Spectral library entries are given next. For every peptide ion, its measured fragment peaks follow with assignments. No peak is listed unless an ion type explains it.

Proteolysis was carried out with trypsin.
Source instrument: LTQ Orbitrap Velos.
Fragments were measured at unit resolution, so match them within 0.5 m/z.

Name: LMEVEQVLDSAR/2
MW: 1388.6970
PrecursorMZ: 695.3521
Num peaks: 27
245.2 13 b2
333.2 28 y3
374.2 27 b3
448.2 100 y4
449.3 13 y4 13C
473.3 22 b4
561.3 94 y5
562.3 20 y5 13C
602.4 28 b5
660.4 62 y6
661.4 19 y6 13C
686.1 67 p-H2O++
730.2 22 b6
788.5 51 y7
789.4 19 y7 13C
811.3 14 b7-H2O
829.4 55 b7
830.5 20 b7 13C
917.5 92 y8
918.5 29 y8 13C
942.4 67 b8
943.5 26 b8 13C
1016.4 44 y9
1017.4 22 y9 13C
1057.5 26 b9
1145.5 49 y10
1146.5 20 y10 13C
Certainty: near certain, 99%

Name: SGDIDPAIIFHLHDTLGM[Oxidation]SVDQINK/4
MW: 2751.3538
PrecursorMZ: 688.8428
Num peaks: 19
260.1 16 b3
345.2 10 a4
373.2 7 b4
488.2 11 b5
502.4 5 y4
617.3 33 y5
618.4 11 y5 13C
650.9 10 b18+++
716.4 9 y6
751.3 9 b8-H2O or b21+++
756.1 54 y20+++
794.4 100 y14++ or y21+++
803.4 14 y7
804.5 6 y7 13C
870.2 72 y23+++
889.4 25 y24+++
936.0 5 y16++
1007.5 7 y9
1008.5 5 y9 13C
Certainty: near certain, 99%